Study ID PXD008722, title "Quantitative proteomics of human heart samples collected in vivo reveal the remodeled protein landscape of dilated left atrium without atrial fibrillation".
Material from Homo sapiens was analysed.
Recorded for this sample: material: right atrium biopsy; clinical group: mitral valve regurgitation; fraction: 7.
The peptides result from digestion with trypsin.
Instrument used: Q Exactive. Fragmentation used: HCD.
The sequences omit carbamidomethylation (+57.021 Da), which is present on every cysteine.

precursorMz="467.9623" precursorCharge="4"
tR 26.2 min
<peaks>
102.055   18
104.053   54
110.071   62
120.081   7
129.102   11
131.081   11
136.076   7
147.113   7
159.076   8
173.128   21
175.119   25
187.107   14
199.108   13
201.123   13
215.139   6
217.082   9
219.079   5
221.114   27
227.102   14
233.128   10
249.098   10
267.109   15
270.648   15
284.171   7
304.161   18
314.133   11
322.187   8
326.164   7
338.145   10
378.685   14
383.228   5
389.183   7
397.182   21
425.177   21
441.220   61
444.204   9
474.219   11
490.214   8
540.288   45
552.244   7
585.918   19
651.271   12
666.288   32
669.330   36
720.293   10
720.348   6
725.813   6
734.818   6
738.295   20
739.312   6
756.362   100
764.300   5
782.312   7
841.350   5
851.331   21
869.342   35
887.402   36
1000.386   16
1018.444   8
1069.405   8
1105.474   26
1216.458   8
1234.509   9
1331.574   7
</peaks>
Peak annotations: y1 +R (175.119) | y2 +E (304.161) | y3 +H (441.220) | y3^2+ (221.114) | y4 +V (540.288) | y4^2+ (270.648) | y5 +E (669.330) | y6 +S (756.362) | y6^2+ (378.685) | y7 +M (887.402) | y7^2+ (444.204) | y8 +M (1018.444) | y9 +S (1105.474) | y10 +E (1234.509) | y11 +P (1331.574) | y11^2+ (666.288) | y12^2+ +H (734.818) | y12^3+ (490.214) | y15^3+ +SAE (585.918) | b2 +IS (201.123) | y5-H2O^2+ (326.164) | y12-H2O^2+ (725.813) | a2 (173.128) | int(SA-CO) (131.081) | int(SA) (159.076) | int(PE-CO) (199.108) | int(ES) (217.082) | int(SM) (219.079) | int(PE) (227.102) | int(EH-H2O) (249.098) | int(EH) (267.109) | int(PES) (314.133) | int(AEH) (338.145) | int(SAEH) (425.177) | immonium E (102.055) | immonium M (104.053) | immonium H (110.071)
ID: ISAEHPESMMSEVHER (confidence 0.99)
Formula: C76H121N23O28S2
Mass error: +0.4 ppm
Bonds covered: 14 of 15
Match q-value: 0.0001
Protein match: Coiled-coil domain-containing protein 141 (CCDC141, Q6ZP82)
Position in protein: 1315-1330
Taxon: Homo sapiens
Observed mass: 1867.820 Da
Order not shown by the fragments: A3-E4